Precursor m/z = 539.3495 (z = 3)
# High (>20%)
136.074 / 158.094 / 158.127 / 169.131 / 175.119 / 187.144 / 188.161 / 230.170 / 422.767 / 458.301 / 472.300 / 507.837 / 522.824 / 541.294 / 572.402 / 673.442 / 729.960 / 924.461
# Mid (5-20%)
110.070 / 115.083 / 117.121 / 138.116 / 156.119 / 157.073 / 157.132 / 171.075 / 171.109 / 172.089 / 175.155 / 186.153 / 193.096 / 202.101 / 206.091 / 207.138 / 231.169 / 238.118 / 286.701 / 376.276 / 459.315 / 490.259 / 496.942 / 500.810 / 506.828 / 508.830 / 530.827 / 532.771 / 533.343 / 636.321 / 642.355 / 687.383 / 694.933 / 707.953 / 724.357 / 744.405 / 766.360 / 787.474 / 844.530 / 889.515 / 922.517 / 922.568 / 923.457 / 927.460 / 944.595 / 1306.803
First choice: (tmt)-K(tmt)EGAVTPVK(tmt)
How sure: 95%
Modifications: a TMT 6/10/11-plex tag on the N-terminus, a TMT 6/10/11-plex tag on K1 and a TMT 6/10/11-plex tag on K9
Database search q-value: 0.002
From protein: Cysteine peptidase 3 (A0A8K1NY12)
Position in protein: 158-166
Neutral mass: 1615.027 Da
Assignments: 230.170 whole tag | 522.824 b6(2+) | 673.442 y4 | 472.300 b5(2+) | 422.767 b4(2+) | 376.276 y1 | 844.530 b4 | 286.701 y3(2+) | 533.343 p-18(3+)

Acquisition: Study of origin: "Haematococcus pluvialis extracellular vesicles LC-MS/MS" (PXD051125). Sample details: organism: Haematococcus pluvialis; material: extracellular vesicles from culture medium; treatment: high light (350 µmol/m2/s) and sodium acetate (45 mM) stress; extract: exosome protein extraction kit, tryptic peptides; method: TMT labelling, HPLC fractionation, LC-MS/MS. Digestion of the proteins employed trypsin.